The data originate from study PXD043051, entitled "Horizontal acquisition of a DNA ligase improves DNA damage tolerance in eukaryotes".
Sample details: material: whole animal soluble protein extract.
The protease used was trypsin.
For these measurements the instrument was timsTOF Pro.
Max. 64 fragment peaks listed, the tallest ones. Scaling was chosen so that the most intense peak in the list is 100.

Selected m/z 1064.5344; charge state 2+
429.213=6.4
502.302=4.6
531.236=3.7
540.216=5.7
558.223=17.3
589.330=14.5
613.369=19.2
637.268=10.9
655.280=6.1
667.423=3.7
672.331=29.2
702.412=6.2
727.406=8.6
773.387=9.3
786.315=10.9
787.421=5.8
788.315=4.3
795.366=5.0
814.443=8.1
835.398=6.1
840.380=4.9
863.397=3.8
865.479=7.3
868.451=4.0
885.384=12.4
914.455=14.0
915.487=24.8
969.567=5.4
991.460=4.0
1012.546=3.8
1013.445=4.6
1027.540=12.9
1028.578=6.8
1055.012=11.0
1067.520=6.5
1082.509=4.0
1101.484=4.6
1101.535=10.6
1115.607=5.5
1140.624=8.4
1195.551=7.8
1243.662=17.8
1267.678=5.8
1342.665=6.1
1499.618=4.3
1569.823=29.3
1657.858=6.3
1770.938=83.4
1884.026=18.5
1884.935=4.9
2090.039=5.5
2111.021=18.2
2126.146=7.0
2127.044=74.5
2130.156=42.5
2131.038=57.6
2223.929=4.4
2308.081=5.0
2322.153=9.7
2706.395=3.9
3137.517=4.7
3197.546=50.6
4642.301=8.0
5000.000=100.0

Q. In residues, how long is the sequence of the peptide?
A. Residue count: 19.

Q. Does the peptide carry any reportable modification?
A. Yes, the peptide has cyclisation to pyroglutamate on the N-terminus.

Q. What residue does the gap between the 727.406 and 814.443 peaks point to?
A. The match is serine (S): gap 87.037, residue mass 87.032.

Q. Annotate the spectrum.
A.
613.37 y5
727.41 y6 +N
814.44 y7 +S
915.49 y8 +T
1028.58 y9 +I
1115.61 y10 +S
1243.66 y11 +Q
1657.86 y15
558.22 b5
655.28 b6 +P
786.32 b7 +M
885.38 b8 +V
1013.45 b9 +Q
540.22 b5-H2O
637.27 b6-H2O
1195.55 b11-H2O

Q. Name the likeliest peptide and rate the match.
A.
1) [Gln->pyro-Glu]-QLMDSPMVQSITSNPDLLR (very strong)

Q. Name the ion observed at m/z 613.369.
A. The m/z 613.369 peak is y5, meaning the last 5 residues (PDLLR), charge 1+.

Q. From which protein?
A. Ubiquilin (EDS130_LOCUS16506, A0A814J0E5, Adineta ricciae), residues 183 to 201.

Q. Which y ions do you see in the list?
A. y5, y6, y7, y8, y9, y10, y11 and y15.